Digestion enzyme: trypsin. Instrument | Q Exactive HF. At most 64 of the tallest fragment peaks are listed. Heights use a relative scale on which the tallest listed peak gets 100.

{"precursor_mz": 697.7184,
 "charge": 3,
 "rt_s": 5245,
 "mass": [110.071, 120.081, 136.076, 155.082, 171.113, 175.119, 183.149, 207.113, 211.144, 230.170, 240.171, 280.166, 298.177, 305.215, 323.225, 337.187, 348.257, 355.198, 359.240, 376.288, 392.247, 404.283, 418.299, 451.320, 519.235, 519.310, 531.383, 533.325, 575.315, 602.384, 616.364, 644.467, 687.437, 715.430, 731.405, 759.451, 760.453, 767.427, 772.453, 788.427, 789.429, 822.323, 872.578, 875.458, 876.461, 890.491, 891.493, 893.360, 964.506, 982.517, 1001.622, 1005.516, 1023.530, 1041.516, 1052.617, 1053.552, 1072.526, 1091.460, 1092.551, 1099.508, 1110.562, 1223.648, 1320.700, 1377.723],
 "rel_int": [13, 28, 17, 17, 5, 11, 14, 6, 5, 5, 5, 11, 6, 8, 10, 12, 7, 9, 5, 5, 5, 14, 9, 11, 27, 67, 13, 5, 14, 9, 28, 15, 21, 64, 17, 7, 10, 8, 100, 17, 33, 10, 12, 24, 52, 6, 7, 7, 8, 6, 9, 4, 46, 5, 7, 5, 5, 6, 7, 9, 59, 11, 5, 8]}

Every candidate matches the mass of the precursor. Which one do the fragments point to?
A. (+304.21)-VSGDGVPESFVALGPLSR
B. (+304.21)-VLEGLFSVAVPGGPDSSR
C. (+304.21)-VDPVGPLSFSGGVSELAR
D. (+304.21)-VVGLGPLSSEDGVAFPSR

Select C ((+304.21)-VDPVGPLSFSGGVSELAR). b and y ions matched: 2 for A, 3 for B, 11 for C and 2 for D.

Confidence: confident
Ions assigned: y(1) 175.119, y(3) 359.240, y(5) 575.315, y(7) 731.405, y(8) 788.427, y(9) 875.458, b(1) 404.283, b(2) 519.310, b(3) 616.364, b(4) 715.430, b(5) 772.453, a(1) 376.288, a(4) 687.437, GP internal 155.082, PL-CO internal 183.149, PL internal 211.144, PLS-H2O internal 280.166, PLS internal 298.177, GPLS internal 355.198, immonium F 120.081, whole tag 305.215